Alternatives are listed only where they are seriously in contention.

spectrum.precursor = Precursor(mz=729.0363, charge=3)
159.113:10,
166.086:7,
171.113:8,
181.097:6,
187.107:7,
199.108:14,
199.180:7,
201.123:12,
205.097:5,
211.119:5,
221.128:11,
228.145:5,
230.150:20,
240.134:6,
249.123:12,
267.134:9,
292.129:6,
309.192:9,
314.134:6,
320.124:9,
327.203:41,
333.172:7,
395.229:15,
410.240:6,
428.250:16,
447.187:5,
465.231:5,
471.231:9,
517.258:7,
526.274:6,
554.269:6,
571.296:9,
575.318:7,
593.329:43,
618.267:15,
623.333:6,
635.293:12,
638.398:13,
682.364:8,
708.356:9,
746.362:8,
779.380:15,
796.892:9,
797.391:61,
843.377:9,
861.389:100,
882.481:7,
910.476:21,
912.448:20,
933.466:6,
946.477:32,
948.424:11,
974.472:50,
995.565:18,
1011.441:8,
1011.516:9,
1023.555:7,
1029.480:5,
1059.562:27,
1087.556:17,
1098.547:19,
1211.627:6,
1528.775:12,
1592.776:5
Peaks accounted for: int SV-CO = 159.11 | y1 = 166.09 | int PT-CO = 171.11 | int PT-H2O = 181.10 | int SV = 187.11 | int PT = 199.11 | int IS = 201.12 | int GF = 205.10 | b2-NH3 = 211.12 | b2 = 228.15 | int TK = 230.15 | y2-H2O = 249.12 | y2 = 267.13 | int PTK-H2O = 309.19 | int DPT = 314.13 | int GFD = 320.12 | int PTK = 327.20 | y3 = 395.23 | int PTKT = 428.25 | b4 = 471.23 | b5-CH4SO = 554.27 | y5-H2O = 575.32 | y5 = 593.33 | b5 = 618.27 | b6-CH4SO = 682.36 | y6 = 708.36 | b6 = 746.36 | b14^2 = 796.89 | b7-CH4SO = 797.39 | b7-H2O = 843.38 | b7 = 861.39 | b8-CH4SO = 910.48 | y8 = 912.45 | a8 = 946.48 | b8 = 974.47 | y9 = 1011.52 | b9-CH4SO = 1023.56 | a9 = 1059.56 | b9 = 1087.56 | y10 = 1098.55 | y11 = 1211.63 | b14-CH4SO = 1528.78 | b14 = 1592.78
Ranked matches:
1. ARENM[+15.9949]KDIISVGFDPTKTF	99%
PTMs: oxidation on M5
Formula: C96H153N25O31S
Theoretical neutral mass: 2184.0885 Da
Bond coverage: 14 of 18
Species: Caenorhabditis elegans
Measured neutral mass: 2184.087 Da

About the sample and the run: organism=Caenorhabditis elegans. Recorded for this sample: strain: syp-4::ha(ie29); gfp::cosa-1(meIs8); genotype: HA-tagged SYP-4, GFP-tagged COSA-1; material: meiotic nuclei from germline; time: young adult (48 hours after L1); medium: peptone-enriched nematode growth medium with E. coli OP50; treatment: bait: anti-HA antibody (SYP-4::HA); extract: anti-HA immunoprecipitation, in-gel digestion. Proteins were cut into peptides with chymotrypsin.